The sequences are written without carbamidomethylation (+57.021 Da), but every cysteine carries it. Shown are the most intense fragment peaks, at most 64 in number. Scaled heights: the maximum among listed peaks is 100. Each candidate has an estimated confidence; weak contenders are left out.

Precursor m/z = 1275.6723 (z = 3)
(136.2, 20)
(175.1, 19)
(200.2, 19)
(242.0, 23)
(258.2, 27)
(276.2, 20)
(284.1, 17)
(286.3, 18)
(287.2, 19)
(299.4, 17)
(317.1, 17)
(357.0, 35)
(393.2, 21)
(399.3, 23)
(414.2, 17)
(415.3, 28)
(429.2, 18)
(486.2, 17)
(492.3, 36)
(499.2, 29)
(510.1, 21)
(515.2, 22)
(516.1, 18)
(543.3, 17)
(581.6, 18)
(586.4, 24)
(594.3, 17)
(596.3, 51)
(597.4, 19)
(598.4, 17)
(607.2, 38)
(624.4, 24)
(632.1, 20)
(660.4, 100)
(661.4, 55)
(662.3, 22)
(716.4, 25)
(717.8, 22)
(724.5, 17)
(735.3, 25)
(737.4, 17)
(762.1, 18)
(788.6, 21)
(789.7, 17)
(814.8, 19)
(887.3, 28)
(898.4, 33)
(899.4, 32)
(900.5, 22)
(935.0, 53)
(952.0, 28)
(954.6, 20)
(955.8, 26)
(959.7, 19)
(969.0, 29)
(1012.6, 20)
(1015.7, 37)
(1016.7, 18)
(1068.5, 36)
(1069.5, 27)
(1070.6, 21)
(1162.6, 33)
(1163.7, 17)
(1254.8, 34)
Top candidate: VAALHDQYGINAAQSAQEVAQVADIVFGAVKPGIM(ox)VK (0.90)
Modified residues: oxidation on M35; Formula: C170H274N46O52S; Calculated mass: 3823.9931 Da; Mass error: +0.5 ppm; Matched intensity: 33%; Backbone bonds with an ion: 11 of 36; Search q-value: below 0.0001; Measured neutral mass: 3823.995 Da; Order not shown by the fragments: V1-A3, L4-H5, G9-I10, N11-V26, G28-V30, P32-I34, M35-K37
What each peak is: Y immonium at 136.2, b3 at 242.0, y3 at 393.2, b5 at 492.3, b6 at 607.2, y6 at 660.4, y6 iso1 at 661.4, b7 at 735.3, y7 at 788.6, b8 at 898.4, y10 at 1015.7, y10 iso1 at 1016.7, b10 at 1068.5, b10 iso1 at 1069.5, y11 at 1162.6, y11 iso1 at 1163.7

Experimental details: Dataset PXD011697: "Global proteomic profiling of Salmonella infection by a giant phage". The sample comes from Salmonella phage SPN3US. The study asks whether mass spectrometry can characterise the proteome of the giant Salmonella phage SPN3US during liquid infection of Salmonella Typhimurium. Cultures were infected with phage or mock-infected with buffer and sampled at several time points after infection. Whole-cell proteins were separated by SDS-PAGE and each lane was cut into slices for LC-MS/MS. Experimental condition: material: cells; medium: M9CA medium with glucose. The proteins had been digested by trypsin. Instrument: Orbitrap Fusion Lumos. Expect fragment mass errors of up to 0.5 m/z.